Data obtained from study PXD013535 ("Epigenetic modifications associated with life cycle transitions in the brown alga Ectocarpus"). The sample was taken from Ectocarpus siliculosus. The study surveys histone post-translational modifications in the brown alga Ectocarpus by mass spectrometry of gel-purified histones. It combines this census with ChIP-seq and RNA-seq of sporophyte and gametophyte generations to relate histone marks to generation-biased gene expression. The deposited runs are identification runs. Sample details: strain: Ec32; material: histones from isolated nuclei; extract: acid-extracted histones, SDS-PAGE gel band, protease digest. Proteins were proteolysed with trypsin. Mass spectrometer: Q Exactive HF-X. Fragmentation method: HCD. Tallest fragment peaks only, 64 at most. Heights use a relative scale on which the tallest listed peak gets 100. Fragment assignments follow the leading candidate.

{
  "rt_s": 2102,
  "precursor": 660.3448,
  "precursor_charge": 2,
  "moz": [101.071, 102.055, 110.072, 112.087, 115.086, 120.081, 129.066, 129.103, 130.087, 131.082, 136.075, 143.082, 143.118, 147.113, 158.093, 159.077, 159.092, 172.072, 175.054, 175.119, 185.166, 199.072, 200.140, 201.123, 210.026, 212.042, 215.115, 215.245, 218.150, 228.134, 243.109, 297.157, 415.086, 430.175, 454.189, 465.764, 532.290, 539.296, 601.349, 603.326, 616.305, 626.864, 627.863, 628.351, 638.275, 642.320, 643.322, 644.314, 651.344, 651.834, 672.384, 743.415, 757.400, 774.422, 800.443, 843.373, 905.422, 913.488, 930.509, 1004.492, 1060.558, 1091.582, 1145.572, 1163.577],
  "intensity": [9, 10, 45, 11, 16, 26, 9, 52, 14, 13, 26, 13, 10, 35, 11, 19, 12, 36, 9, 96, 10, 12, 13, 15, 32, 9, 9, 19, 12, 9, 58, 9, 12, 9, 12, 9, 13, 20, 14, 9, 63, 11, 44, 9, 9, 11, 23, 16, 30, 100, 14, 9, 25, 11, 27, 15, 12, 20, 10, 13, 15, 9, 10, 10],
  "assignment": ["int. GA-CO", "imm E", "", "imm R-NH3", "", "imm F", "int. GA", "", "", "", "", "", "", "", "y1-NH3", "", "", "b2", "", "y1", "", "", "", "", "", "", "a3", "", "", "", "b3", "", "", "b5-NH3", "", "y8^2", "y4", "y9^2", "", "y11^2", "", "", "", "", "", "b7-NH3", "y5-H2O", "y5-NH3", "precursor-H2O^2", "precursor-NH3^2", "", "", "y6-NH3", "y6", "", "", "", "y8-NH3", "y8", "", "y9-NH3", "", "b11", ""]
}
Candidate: NGAFGVIENSRR (99%)
Modified residues: none | Molecular formula: C55H90N20O18 | Error: +0.6 ppm | Explained intensity: 47% | Backbone bonds with an ion: 7 of 11 | From protein: Inositol 2-dehydrogenase (Esi_0249_0030, D7FTB5) | Location: 270-281 | Precursor neutral mass: 1318.675 Da